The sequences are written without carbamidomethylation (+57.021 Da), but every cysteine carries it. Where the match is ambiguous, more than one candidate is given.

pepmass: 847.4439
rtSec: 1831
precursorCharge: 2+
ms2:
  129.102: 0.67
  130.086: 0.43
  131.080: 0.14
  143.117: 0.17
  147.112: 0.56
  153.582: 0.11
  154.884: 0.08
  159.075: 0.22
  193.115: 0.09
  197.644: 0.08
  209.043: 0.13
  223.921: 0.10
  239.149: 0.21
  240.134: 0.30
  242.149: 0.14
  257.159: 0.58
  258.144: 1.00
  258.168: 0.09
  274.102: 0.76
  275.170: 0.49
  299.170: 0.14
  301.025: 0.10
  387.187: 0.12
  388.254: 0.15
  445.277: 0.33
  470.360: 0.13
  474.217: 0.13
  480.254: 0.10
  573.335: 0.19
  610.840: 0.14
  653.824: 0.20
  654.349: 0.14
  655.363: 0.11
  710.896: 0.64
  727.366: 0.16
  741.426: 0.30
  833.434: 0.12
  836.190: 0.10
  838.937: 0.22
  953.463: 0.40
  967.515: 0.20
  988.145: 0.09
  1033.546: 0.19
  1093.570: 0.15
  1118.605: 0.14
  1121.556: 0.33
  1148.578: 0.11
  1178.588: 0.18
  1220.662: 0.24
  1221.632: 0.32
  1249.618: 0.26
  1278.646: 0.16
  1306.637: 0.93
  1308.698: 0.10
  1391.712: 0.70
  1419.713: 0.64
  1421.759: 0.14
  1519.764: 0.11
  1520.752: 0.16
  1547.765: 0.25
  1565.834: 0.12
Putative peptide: SADLSPRPEPAGAGLQK
Chance of being right: 99%
Molecular formula: C72H120N22O25 | Theoretical neutral mass: 1692.8795 Da | Precursor error: -3.7 ppm | Explained intensity: 78% | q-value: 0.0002
Explained peaks:
129.102	y1-H2O
130.086	y1-NH3
131.080	a2
147.112	y1
159.075	b2
242.149	internal-LQ
257.159	y2-H2O
258.144	y2-NH3
274.102	b3
275.170	y2
299.170	internal-GLQ
387.187	b4
388.254	y3
445.277	y4
474.217	b5
480.254	internal-PRPE
573.335	y6
610.840	y12++
653.824	b14++
654.349	y13++
710.896	y14++
727.366	b7
741.426	y8
838.937	parent-NH3++
953.463	b9
967.515	y10
1121.556	b11
1178.588	b12
1220.662	y12
1249.618	b13
1278.646	a14
1306.637	b14
1391.712	a15
1419.713	b15
1547.765	b16

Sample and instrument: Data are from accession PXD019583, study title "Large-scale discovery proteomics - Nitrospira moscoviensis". Biological source: Nitrospira moscoviensis. Recorded for this sample: run type: fraction series; strain: M-1; genome: NZ_CP011801.1; material: cells; medium: NOB mineral salts medium with nitrite; setting: membrane bioreactor, steady state; extract: soluble protein fraction, high pH reversed-phase fractionated; fraction: high pH fraction 3. The digestion used trypsin. MS/MS acquired on Q Exactive.